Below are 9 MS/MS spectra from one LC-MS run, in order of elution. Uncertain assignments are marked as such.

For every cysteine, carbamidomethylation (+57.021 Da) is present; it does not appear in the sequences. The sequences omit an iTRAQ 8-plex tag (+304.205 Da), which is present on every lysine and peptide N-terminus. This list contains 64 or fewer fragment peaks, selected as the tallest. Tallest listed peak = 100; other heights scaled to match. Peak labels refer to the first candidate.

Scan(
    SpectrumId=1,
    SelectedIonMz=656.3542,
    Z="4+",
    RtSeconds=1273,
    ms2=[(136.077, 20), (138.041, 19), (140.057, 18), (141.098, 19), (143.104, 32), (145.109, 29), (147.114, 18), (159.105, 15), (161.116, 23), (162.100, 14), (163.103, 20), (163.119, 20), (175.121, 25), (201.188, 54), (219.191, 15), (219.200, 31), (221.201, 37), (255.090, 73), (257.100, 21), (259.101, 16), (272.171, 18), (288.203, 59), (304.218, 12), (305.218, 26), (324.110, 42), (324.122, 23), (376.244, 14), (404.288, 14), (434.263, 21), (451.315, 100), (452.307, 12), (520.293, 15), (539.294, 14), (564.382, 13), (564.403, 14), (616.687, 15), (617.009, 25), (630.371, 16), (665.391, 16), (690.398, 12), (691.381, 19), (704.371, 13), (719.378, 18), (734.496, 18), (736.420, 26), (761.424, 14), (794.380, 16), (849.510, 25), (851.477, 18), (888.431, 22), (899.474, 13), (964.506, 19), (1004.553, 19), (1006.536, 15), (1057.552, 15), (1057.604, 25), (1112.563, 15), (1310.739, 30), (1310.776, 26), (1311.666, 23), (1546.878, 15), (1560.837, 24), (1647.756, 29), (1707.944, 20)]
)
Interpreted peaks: 451.315: y1 +K, 564.403: y2 +L, 734.496: y4 +GL, 761.424: b4, 888.431: b15++, 1057.604: y18-H2O++
Interpretation: DANRPFPTGQSGDAGIGLLK
Estimated confidence: 80%
Other possibilities: none in contention

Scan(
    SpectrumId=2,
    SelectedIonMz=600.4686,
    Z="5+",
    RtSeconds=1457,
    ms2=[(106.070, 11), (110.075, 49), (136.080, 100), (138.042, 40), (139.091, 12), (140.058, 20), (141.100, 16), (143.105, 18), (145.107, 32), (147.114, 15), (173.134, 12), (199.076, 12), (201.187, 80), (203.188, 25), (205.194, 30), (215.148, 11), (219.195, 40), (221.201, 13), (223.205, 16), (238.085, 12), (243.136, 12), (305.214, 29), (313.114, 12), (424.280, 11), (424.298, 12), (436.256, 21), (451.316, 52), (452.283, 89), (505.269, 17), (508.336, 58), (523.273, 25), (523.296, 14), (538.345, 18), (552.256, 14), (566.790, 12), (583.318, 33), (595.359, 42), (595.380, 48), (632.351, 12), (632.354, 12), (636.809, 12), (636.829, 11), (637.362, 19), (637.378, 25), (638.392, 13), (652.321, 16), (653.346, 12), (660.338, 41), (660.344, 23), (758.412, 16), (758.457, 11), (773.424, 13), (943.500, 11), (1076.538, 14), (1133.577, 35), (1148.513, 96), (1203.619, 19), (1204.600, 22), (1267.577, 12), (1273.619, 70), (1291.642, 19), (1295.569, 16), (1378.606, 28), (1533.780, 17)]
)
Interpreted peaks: no ion series assigned
Interpretation: no reliable match

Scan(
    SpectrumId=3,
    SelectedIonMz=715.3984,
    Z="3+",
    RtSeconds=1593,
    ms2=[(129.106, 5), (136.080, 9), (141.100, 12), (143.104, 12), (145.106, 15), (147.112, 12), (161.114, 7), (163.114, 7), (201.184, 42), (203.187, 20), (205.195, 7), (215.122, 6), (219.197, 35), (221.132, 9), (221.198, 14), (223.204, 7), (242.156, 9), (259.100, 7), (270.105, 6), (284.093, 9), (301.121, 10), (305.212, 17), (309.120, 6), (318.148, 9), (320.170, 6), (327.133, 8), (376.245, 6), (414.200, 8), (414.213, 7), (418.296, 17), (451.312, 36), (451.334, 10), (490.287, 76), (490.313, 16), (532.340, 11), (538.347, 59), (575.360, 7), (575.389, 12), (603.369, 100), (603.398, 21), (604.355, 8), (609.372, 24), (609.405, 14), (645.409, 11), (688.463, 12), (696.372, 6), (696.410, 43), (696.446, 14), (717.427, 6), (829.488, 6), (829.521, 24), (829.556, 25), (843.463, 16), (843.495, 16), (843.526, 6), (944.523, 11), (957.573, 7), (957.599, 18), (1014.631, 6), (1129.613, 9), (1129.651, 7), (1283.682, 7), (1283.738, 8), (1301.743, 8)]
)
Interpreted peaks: no ion series assigned
Interpretation: unidentified

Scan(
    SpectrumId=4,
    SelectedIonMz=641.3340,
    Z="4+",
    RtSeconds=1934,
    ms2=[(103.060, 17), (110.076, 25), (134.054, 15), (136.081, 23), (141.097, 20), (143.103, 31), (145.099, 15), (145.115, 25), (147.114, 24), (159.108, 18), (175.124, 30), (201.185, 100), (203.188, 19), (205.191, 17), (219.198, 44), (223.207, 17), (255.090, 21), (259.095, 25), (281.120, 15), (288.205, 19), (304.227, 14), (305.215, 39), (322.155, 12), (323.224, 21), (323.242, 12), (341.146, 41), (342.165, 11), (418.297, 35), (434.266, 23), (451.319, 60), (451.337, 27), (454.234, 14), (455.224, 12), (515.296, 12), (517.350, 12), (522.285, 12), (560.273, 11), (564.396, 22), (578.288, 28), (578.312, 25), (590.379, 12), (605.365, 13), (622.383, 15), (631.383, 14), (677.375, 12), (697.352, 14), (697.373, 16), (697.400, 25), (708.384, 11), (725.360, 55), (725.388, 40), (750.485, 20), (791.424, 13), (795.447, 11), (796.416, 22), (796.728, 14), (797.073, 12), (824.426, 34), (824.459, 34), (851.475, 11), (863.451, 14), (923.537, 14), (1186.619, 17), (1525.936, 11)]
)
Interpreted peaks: 451.319: y1 +K, 564.396: y2 +L, 750.485: y3 +W, 434.266: b1 +E, 578.312: b3 +SG, 725.388: b4 +F, 824.459: b5 +V, 923.537: b6 +V, 863.451: b13++, 305.215: whole tag
Interpretation: ESGFVVPQDIPDHSWLK
Estimated confidence: 85%
Other possibilities: none in contention
Modifications: only the fixed ones

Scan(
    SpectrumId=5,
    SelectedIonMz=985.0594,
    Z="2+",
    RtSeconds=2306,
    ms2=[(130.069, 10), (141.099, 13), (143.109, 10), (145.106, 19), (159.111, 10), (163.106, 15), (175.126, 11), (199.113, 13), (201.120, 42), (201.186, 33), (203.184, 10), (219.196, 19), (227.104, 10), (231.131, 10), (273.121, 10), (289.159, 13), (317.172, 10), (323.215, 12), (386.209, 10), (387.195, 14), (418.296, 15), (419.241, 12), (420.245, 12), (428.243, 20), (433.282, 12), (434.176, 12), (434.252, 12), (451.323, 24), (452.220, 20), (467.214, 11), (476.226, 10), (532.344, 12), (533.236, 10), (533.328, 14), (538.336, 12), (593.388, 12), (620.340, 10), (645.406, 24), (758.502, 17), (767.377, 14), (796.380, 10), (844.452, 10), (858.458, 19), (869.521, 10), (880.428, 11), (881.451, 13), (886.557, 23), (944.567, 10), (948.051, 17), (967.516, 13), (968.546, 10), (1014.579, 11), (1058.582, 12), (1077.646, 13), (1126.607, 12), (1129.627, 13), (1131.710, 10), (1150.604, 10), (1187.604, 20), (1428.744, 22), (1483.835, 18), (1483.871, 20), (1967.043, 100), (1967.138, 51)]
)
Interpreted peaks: no ion series assigned
Interpretation: no reliable match

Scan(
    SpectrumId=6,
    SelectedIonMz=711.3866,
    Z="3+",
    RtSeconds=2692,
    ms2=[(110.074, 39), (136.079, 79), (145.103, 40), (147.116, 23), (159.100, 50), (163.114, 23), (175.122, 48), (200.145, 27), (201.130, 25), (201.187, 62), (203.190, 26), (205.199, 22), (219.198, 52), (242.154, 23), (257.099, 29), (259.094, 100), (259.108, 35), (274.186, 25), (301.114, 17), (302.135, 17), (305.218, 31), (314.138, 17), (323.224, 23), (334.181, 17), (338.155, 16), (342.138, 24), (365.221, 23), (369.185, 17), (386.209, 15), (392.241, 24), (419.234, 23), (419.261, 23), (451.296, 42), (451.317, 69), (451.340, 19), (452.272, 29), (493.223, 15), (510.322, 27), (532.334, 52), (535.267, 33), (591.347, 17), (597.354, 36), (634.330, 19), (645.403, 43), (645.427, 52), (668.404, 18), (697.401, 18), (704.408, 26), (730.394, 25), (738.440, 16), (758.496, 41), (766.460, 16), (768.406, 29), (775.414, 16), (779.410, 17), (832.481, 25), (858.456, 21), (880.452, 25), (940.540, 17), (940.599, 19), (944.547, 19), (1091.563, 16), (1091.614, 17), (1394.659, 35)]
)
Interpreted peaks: no ion series assigned
Interpretation: no reliable match

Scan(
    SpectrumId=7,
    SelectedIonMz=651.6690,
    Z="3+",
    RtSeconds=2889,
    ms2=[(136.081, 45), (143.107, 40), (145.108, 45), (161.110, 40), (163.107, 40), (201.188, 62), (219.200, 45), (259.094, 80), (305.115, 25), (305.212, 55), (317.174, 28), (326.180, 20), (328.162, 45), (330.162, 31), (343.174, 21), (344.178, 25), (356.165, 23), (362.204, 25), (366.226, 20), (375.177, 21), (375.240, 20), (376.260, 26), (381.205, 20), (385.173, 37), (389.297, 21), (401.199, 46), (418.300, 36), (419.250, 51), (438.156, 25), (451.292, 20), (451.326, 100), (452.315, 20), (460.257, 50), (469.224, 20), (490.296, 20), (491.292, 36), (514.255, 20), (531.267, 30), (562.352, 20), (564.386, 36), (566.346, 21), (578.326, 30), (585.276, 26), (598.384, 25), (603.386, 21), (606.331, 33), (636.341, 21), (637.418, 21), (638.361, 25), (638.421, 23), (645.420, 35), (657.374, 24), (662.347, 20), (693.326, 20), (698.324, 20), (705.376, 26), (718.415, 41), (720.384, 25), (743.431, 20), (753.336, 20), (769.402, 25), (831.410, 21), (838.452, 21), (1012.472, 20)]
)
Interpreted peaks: no ion series assigned
Interpretation: no reliable match

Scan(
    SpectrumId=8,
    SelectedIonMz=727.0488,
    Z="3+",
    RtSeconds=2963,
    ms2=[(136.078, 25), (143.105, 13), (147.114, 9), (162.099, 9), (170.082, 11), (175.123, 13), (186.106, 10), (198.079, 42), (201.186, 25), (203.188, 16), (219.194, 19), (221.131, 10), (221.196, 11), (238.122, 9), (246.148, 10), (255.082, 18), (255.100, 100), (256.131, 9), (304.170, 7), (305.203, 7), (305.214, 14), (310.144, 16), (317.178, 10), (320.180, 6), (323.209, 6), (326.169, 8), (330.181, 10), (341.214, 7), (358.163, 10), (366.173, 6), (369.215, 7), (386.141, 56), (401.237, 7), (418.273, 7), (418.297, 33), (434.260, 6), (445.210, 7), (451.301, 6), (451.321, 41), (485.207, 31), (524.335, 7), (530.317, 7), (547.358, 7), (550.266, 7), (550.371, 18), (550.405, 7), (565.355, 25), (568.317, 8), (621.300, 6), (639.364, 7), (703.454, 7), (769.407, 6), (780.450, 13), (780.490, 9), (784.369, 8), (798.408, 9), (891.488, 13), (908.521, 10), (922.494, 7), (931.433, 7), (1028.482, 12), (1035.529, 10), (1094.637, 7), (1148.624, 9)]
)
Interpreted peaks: 550.266: y5, 621.300: y6 +A, 784.369: y7 +Y, 931.433: y8 +F, 1028.482: y9 +P, 418.297: b1 +L, 565.355: b2 +F, 547.358: b2-H2O, 136.078: Imm-Y
Interpretation: LFPPDYNPFYAGFGNR
Estimated confidence: 85%
Other possibilities: none in contention
Modifications: only the fixed ones

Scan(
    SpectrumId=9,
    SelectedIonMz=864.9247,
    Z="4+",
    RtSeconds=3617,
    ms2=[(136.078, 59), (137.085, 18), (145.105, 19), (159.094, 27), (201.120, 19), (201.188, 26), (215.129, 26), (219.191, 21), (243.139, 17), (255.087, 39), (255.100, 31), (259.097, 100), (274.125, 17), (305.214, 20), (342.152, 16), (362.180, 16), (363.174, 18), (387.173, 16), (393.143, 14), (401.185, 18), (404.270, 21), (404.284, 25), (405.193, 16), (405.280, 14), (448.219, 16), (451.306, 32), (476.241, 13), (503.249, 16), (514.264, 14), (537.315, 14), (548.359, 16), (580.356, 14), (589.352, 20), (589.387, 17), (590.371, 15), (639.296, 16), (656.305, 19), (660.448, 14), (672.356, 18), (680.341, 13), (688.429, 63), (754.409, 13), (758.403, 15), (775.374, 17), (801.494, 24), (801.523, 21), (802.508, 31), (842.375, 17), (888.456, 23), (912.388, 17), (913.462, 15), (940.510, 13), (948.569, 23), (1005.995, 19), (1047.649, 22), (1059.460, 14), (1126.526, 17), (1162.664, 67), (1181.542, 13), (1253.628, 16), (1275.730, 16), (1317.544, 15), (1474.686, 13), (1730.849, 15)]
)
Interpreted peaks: no ion series assigned
Interpretation: none found

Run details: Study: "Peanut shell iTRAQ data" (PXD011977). Organism of origin: Arachis hypogaea. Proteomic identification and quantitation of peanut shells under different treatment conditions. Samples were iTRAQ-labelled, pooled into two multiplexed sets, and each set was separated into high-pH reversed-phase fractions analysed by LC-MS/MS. Sample details: run type: fraction series; material: shell; extract: high-pH reversed-phase peptide fraction; itraq channels: mixed treatment conditions. Protease used: trypsin. Spectrometer: TripleTOF 5600.